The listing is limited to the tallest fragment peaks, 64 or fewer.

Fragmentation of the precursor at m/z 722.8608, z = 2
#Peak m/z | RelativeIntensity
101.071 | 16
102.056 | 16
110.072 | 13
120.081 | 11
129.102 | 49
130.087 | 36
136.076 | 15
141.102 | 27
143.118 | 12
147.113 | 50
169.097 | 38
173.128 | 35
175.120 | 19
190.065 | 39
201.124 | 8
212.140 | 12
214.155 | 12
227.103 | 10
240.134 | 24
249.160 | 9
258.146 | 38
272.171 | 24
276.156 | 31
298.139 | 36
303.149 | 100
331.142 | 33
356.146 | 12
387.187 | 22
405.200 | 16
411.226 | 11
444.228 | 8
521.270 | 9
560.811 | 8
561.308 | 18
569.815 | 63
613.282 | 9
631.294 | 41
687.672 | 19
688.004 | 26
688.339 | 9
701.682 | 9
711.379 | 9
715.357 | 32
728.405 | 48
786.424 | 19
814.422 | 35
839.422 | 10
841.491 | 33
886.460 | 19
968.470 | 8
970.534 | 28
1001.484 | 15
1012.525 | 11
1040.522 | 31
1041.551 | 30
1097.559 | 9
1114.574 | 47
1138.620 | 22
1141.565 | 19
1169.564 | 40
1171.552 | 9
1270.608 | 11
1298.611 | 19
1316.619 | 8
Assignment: (+57.02)-C(+57.02)LLDRVPEEEK
Conf.: 70%
Other possibilities: something unlisted 30%
Precursor neutral mass: 1443.707 Da
Annotation: {"y_1 +K": 147.113, "y_2 +E": 276.156, "y_3 +E": 405.200, "y_5 +PE": 631.294, "y_7 +RV": 886.460, "y_8 +D": 1001.484, "y_9 +L": 1114.574, "b_2 +(+57.02)-C(+57.02)L": 331.142, "b_3 +L": 444.228, "b_5 +DR": 715.357, "b_6 +V": 814.422, "b_8 +PE": 1040.522, "b_9 +E": 1169.564, "b_10 +E": 1298.611, "y_1-H2O": 129.102, "y_1-NH3": 130.087, "y_2-H2O": 258.146, "y_3-H2O": 387.187, "y_5-H2O": 613.282, "y_9-NH3": 1097.559, "a_1": 190.065, "a_2": 303.149, "a_6": 786.424, "a_8": 1012.525, "a_9": 1141.565, "a_10": 1270.608, "int. PE": 227.103, "int. PEE": 356.146, "immonium E": 102.056}

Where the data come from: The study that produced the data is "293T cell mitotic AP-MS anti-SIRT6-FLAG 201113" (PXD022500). The sample was prepared from Homo sapiens. Sample details: strain: HEK293T; material: cells; treatment: paclitaxel (mitotic arrest); time: mitosis; medium: DMEM with 10% fetal bovine serum; extract: anti-FLAG immunoprecipitation, in-gel digest. The digestion used trypsin. Spectra were acquired by HCD fragmentation; the instrument was Q Exactive HF.